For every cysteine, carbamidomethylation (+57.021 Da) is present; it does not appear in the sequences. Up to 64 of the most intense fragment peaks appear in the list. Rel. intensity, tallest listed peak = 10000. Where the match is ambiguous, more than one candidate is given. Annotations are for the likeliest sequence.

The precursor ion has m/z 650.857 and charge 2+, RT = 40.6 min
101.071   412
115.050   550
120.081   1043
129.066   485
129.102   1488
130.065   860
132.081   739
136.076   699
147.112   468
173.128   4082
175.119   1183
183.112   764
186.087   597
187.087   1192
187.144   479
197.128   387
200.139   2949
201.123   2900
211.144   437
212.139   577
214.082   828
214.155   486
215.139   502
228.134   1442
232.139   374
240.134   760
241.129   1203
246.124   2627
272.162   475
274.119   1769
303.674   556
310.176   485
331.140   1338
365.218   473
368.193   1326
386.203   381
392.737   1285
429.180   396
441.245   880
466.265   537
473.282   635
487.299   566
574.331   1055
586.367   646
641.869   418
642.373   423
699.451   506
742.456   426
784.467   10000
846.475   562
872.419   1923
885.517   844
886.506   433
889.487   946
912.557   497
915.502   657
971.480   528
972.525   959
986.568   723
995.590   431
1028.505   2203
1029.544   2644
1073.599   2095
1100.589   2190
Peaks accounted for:
ion	m/z
y1 +R	175.119
y2 +G	232.139
y5 +GVV	487.299
y6 +S	574.331
y8 +PL	784.467
y8++	392.737
y9 +M	915.502
y10 +G	972.525
y11 +G	1029.544
y12 +A	1100.589
b2 +SL	201.123
b3 +A	272.162
b5 +GG	386.203
b2-H2O	183.112
b5-H2O	368.193
a2	173.128
internal AG-CO	101.071
internal GG	115.050
internal AG	129.066
internal AGG	186.087
internal PL	211.144
Interpretation: SLAGGMPLSGVVGR 99%
PTMs: none
Formula: C55H97N17O17S
Matched intensity: 46%
Cleavages seen: 9 of 13

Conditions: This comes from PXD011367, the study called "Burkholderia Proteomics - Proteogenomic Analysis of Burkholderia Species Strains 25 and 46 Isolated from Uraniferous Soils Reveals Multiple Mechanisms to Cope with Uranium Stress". Biological source: Burkholderia sp. H5.7(2011). Experimental condition: strain: SRS-46; genome: SAMN08567954; material: cells; treatment: uranyl nitrate; dose: 1000 µM uranium; time: 1 day; medium: 4 M medium with 0.04% yeast extract. Proteins were subjected to digestion with trypsin. Which instrument? Q Exactive.